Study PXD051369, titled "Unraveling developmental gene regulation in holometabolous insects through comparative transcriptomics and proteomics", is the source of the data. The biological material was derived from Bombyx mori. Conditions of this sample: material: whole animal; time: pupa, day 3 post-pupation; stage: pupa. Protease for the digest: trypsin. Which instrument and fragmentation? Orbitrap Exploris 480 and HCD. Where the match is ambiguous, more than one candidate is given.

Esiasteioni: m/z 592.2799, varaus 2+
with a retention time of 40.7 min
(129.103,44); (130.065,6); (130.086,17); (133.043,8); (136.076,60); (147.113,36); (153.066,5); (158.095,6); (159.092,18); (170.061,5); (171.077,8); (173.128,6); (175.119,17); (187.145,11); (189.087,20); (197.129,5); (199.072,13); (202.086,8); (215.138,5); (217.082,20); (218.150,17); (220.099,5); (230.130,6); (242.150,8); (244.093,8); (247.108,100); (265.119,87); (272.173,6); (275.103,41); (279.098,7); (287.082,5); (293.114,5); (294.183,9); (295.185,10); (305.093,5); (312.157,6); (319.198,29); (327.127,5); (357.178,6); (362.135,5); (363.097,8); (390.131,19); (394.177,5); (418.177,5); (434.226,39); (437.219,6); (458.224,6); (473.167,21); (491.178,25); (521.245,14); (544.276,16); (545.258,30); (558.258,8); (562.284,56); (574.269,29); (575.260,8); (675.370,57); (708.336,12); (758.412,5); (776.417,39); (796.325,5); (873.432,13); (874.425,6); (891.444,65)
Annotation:
ion	m/z
y1 +K	147.113
y2 +A	218.150
y3 +T	319.198
y4 +D	434.226
y5 +Q	562.284
y6 +L	675.370
y7 +T	776.417
y8 +D	891.444
b2 +EY	293.114
y1-H2O	129.103
y1-NH3	130.086
y5-H2O	544.276
y5-NH3	545.258
y7-H2O	758.412
y8-H2O	873.432
y8-NH3	874.425
y8-H2O 2+	437.219
b2-H2O	275.103
b3-H2O	390.131
b4-H2O	491.178
a2	265.119
internal-TL-CO	187.145
internal-DT-CO	189.087
internal-TL-H2O	197.129
internal-DT-H2O	199.072
internal-TL	215.138
internal-DT	217.082
internal-LQ	242.150
internal-QD	244.093
internal-YD	279.098
internal-LQD	357.178
internal-DTLQ	458.224
imm(Y)	136.076
Peptide matches:
1. EYDTLQDTAK	99%
Chemical formula: C50H78N12O21; Calculated monoisotopic mass: 1182.5404 Da; Error: +4.1 ppm; Intensity explained: 69%; Measured neutral mass: 1182.545 Da; Stretches of unproven order: E1-Y2